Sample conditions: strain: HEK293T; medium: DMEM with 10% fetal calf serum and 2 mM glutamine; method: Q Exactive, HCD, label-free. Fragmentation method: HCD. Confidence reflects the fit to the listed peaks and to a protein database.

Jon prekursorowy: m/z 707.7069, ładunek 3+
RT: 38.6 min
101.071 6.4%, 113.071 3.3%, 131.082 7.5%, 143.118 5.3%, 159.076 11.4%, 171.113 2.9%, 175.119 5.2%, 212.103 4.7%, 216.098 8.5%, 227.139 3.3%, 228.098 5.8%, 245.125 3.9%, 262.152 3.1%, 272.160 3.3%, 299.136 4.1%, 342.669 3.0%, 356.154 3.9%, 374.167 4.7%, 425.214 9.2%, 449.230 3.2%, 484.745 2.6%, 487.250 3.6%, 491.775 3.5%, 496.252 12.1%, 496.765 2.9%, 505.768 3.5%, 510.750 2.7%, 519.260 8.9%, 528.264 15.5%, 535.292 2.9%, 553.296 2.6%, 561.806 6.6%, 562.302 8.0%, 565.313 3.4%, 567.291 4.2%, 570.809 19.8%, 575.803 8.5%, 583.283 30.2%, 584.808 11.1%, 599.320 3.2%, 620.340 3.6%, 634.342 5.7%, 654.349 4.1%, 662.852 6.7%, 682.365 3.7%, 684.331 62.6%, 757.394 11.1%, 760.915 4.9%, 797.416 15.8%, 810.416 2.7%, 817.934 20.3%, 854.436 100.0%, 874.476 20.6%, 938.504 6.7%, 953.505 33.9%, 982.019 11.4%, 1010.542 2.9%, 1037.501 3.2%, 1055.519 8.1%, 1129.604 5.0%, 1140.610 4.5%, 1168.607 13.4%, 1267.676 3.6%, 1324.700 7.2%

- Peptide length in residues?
  Length: 20 residues.

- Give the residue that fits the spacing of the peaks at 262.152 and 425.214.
  Gap 163.062: tyrosine (Y), residue mass 163.063.

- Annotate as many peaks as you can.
  101.071  imm(Q)
131.082  a2
143.118  int(GI-CO)
159.076  b2
171.113  int(GI)
175.119  y1
212.103  int(PN)
216.098  int(SQ)
228.098  b3-H2O
245.125  y2-NH3
262.152  y2
272.160  int(GIT)
299.136  int(PNS)
342.669  y6++
356.154  b4-H2O
374.167  b4
425.214  y3
484.745  b9++
487.250  b5
496.252  y4
519.260  b10-H2O++
528.264  b10++
575.803  b11-H2O++
583.283  y5
584.808  b11++
634.342  b12++
662.852  b13++
684.331  y6
757.394  b7
760.915  y14++
797.416  y7
817.934  y15++
874.476  y16++
938.504  y17++
953.505  y9
982.019  y18++
1055.519  b10
1140.610  a11
1168.607  b11
1267.676  b12
1324.700  b13

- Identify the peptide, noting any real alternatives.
  - ASSQLNRPNSLVGITSAYSR	0.99

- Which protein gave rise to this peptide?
  Protein phosphatase 1 regulatory subunit 12A (PPP1R12A, O14974), residues 793 to 812.

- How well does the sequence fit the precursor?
  Computed m/z 707.7064, giving +0.7 ppm error.

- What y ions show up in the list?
  y1, y2, y3, y4, y5, y6, y7, y9, y14, y15, y16, y17 and y18.